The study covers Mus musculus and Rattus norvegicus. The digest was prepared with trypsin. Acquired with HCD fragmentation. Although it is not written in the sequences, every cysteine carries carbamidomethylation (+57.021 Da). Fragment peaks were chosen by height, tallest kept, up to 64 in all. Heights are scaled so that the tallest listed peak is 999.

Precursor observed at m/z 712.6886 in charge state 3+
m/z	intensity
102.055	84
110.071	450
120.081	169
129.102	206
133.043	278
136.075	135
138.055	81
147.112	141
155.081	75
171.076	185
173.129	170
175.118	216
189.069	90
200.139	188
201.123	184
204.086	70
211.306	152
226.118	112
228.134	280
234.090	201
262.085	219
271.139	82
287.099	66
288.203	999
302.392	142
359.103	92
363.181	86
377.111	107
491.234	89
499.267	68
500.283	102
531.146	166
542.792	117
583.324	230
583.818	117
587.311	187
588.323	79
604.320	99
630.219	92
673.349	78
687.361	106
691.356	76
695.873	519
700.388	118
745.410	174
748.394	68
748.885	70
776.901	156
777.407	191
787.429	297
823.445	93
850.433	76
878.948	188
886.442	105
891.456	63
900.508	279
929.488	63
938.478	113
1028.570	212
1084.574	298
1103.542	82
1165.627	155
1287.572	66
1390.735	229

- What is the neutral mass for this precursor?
  It comes to 2135.044 Da, via (m/z − 1.00728) × 3.

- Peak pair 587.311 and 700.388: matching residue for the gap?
  The spacing comes out at 113.077. That corresponds to leucine or isoleucine (L/I), residue mass 113.084.

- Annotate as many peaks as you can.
  * 175.118 = y1 +R
* 288.203 = y2 +I
* 500.283 = y4 +PD
* 587.311 = y5 +S
* 700.388 = y6 +I
* 787.429 = y7 +S
* 900.508 = y8 +L
* 1028.570 = y9 +Q
* 1165.627 = y10 +H
* 583.324 = y10++
* 1390.735 = y12 +PQ
* 695.873 = y12++
* 745.410 = y13++ +V
* 823.445 = y15++ +GV
* 262.085 = b2 +CT
* 377.111 = b3 +D
* 687.361 = y12-NH3++
* 929.488 = y17-NH3++
* 359.103 = b3-H2O
* 531.146 = b5-NH3
* 630.219 = b6-NH3
* 133.043 = a1
* 234.090 = a2
* 173.129 = LS-CO internal
* 201.123 = LS internal
* 226.118 = PQ internal
* 271.139 = NGV internal
* 287.099 = DNG internal
* 363.181 = PQH internal
* 491.234 = PQHQ internal
* 604.320 = PQHQL internal
* 691.356 = PQHQLS internal
* 110.071 = imm(H)
* 583.818 = y10++ iso1
* 588.323 = y5 iso1

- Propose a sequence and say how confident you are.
  CTDNGVVPQHQLSISPDIR
Confidence in the match: 99%
Lower-ranked matches: none found